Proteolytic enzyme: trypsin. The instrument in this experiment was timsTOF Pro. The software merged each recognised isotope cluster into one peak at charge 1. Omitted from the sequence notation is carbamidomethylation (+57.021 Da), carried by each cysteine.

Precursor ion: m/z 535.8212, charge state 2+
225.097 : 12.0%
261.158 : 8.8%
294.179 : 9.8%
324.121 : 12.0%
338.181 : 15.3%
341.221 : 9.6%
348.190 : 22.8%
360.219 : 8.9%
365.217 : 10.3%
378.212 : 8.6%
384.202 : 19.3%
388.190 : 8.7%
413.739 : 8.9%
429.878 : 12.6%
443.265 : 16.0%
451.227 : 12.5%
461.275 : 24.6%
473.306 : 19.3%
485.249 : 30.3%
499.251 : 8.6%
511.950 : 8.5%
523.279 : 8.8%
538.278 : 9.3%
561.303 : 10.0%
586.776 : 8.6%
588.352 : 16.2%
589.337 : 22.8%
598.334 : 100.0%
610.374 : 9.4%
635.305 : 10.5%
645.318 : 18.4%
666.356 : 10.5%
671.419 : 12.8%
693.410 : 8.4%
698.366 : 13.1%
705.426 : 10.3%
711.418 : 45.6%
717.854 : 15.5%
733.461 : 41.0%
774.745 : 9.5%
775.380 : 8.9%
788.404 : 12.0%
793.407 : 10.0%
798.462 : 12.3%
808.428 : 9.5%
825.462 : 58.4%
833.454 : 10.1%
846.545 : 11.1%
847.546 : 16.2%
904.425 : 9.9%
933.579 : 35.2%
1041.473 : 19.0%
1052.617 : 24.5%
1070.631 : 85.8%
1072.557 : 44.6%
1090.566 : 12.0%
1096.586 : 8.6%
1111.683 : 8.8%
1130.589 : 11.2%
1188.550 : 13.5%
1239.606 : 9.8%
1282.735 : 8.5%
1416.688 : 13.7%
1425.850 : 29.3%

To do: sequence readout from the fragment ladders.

The precursor ion at m/z 535.8212 carries charge 2+, so its neutral mass is 1069.628 Da.

y fragments, read from the C-terminus, starting with one water and one proton (19.018):
y? 360.219: +341.201 = an open gap
y? 473.306: +113.087 = L/I
y? 733.461: +260.155 = possibly F + L/I
y? 846.545: +113.084 = L/I
y? 933.579: +87.034 = S
MH+ minus the last y ion: 137.06 = H

b ions, from the N-terminus, starting at a proton (1.007):
b2 225.097: +224.090 = possibly H + S
b3 338.181: +113.084 = L/I
b4 485.249: +147.068 = F
b5 598.334: +113.085 = L/I
b6 711.418: +113.084 = L/I
b7 825.462: +114.044 = N
Taking water and the last b ion from MH+ leaves 227.16 = possibly K + V

What the steps support is HSLFLLN<gap 227.16>; they leave the rest open. Leu and Ile weigh the same, so both are written L.

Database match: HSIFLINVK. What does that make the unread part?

VK accounts for the 227.16 gap (calc. 227.163).
Calculated mass 1069.628 Da; observed 1069.628 Da.

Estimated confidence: 99%
What each peak is:
b2	225.097
b3	338.181
internal SIF	348.190
y3	360.219
internal SIFL	461.275
y4	473.306
b4	485.249
b5	598.334
b6-H2O	693.410
b6	711.418
y6	733.461
b7-NH3	808.428
b7	825.462
y7	846.545
y8	933.579
precursor	1070.631